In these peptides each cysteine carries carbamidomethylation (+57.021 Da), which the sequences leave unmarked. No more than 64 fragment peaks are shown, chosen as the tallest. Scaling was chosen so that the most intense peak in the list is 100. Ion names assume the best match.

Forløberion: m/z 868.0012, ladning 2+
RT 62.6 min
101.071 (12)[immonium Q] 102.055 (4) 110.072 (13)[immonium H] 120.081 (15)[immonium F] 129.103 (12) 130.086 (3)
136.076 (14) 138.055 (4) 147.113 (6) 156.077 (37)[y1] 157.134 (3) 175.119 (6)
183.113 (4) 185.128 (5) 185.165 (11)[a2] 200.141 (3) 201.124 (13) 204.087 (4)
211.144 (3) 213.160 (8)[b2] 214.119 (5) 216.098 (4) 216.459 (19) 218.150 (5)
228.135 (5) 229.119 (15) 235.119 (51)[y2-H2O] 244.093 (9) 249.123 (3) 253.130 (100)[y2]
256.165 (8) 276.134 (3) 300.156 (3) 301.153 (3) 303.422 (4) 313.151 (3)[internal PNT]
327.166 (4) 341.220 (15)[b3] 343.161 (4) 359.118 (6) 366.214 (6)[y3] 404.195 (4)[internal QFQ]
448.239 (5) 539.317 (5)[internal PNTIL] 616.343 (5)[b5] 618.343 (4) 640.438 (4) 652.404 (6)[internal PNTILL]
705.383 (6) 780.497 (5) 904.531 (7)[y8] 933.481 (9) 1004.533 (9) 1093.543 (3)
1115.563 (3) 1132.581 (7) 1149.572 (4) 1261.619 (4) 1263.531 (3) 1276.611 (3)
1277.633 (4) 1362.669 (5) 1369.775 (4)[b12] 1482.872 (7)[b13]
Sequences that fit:
1. IVQFQSKPNTILLPH (confident, 99%)
Precursor error: +2.9 ppm; Neutral mass: 1733.988 Da; Residues the ladder does not order: I1-V2, F4-Q5, S6-K7, P8-L12

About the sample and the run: The proteins underwent trypsin digestion. Tandem mass spectra were obtained by HCD.